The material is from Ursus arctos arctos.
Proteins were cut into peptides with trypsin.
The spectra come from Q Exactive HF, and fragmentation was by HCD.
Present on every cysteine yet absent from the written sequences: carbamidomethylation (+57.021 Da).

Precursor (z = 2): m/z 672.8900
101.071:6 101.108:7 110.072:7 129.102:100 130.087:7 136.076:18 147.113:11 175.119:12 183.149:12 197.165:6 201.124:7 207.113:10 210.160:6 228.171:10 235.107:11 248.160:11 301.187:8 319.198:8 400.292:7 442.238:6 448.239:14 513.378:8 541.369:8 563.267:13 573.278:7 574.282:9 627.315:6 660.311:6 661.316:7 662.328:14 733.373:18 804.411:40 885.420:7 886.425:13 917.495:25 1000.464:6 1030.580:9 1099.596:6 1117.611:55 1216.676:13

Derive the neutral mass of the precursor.
From (m/z − 1.00728) × 2 we get 1343.765 Da.

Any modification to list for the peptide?
Nope.

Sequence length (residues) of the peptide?
Its length is 13 residues.

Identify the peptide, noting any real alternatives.
KVSLLAAVDEATK (prob. 99%)

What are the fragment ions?
147.113 y1+ +K
248.160 y2+ +T
319.198 y3+ +A
448.239 y4+ +E
563.267 y5+ +D
733.373 y7+ +AV
804.411 y8+ +A
917.495 y9+ +L
1030.580 y10+ +L
1117.611 y11+ +S
1216.676 y12+ +V
228.171 b2+ +KV
541.369 b5+ +SLL
129.102 y1-H2O+
130.087 y1-NH3+
301.187 y3-H2O+
1099.596 y11-H2O+
210.160 b2-H2O+
101.108 a1+
513.378 a5+
201.124 internal SL

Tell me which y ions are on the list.
y1, y2, y3, y4, y5, y7, y8, y9, y10, y11 and y12.